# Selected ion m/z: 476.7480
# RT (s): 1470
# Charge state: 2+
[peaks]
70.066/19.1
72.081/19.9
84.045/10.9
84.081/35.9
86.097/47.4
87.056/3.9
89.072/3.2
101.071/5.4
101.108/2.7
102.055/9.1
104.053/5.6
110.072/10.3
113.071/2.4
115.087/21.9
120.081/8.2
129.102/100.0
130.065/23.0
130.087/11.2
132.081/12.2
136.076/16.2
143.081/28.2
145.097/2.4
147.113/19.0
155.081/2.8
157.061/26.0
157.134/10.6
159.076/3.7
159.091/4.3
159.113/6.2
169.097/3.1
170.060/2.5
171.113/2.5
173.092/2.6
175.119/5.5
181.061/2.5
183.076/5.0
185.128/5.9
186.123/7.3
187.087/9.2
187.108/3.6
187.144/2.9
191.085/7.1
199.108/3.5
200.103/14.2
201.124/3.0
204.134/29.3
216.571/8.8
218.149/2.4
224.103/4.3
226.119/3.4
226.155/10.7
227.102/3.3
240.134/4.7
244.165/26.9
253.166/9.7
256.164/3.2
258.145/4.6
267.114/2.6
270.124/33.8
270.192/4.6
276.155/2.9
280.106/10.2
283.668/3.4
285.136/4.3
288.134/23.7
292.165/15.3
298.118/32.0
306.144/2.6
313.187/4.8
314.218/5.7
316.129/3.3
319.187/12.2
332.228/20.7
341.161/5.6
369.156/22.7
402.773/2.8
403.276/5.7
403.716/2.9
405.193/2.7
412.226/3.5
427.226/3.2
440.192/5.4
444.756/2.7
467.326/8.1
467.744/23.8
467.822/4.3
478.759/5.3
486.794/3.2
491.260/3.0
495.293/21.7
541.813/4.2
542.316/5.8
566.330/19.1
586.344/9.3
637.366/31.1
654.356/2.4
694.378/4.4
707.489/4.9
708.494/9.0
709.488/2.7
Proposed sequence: EWAAYKGK (99%)
Monoisotopic mass: 951.4814 Da; Explained intensity: 45%; Cleavages seen: 7 of 7; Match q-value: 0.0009; Source protein: Constitutive coactivator of PPAR-gamma-like protein 1 (FAM120A, Q6A0A9); Position in protein: 642-649; Protein's organism: Mus musculus; Neutral mass: 951.481 Da; Order not shown by the fragments: none
Peak assignments:
84.05: E-H2O immonium
84.08: K-NH3 immonium
101.11: K immonium
102.06: a(1)
129.10: y(1)-H2O
130.09: y(1)-NH3
136.08: Y immonium
147.11: y(1)
159.09: W immonium
186.12: y(2)-H2O
187.11: y(2)-NH3
204.13: y(2)
283.67: y(5)^2
288.13: a(2)
298.12: b(2)-H2O
306.14: AAY internal
314.22: y(3)-H2O
316.13: b(2)
319.19: y(6)^2
332.23: y(3)
369.16: b(3)-H2O
403.72: y(7)-NH3^2
412.23: y(7)^2
440.19: b(4)-H2O
467.74: prec-H2O^2
495.29: y(4)
566.33: y(5)
637.37: y(6)

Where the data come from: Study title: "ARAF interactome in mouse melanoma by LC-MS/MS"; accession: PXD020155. The sample is from Mus musculus. Protease for the digest: trypsin. The instrument in this experiment was Q Exactive HF-X; ions were fragmented by HCD.